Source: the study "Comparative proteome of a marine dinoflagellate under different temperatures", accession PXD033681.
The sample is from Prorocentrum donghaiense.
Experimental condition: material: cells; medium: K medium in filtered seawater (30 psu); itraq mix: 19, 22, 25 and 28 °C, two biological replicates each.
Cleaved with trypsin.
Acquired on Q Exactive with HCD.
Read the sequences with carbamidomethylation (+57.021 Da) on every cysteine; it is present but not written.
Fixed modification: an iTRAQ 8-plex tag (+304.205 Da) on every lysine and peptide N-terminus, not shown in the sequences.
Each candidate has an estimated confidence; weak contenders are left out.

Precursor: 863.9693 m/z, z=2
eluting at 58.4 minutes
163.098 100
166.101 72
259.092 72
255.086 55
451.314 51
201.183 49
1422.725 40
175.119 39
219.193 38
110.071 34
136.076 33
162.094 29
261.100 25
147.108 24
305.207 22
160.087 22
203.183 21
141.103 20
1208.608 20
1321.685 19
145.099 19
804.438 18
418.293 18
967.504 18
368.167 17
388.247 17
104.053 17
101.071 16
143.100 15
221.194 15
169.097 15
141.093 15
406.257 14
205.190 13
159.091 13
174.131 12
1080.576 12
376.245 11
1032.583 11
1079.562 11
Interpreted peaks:
175.12	y1 +R
1079.56	y9
1208.61	y10 +E
1321.69	y11 +I
406.26	b1 +T
1032.58	b7
104.05	imm(M)
Top hit: TIEEALAMLFER (very likely)
Modifications: only the fixed ones
Calculated monoisotopic mass: 1725.9278 Da
Share of listed intensity explained: 12%
Cleavages seen: 5 of 11
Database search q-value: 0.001
Protein match: Splicing factor YJU2 (PCOR1329_LOCUS83793, A0ABN9Y9K3)
Protein positions: 192-203
Observed mass: 1725.924 Da
Stretches of unproven order: E4-A7, M8-E11